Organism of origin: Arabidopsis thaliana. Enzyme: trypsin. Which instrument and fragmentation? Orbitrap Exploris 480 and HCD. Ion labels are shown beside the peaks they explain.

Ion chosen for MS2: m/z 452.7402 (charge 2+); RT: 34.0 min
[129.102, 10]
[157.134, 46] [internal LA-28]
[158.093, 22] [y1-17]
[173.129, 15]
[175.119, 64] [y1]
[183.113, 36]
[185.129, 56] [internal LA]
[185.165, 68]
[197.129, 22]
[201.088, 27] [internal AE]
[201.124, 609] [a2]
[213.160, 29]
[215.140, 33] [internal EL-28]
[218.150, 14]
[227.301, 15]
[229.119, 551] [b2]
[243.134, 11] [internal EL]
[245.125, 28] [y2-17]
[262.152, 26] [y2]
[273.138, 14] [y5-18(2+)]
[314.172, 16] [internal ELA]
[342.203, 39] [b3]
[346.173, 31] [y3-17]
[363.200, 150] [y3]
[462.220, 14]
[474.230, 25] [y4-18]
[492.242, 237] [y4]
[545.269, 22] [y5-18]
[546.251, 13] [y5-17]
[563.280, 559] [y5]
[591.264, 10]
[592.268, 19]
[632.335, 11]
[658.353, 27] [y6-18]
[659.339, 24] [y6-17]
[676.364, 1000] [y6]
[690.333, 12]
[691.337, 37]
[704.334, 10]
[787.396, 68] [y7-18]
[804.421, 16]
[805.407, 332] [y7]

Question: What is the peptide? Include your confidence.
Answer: VELAETSR
How sure: 0.99
Alternatives: n/a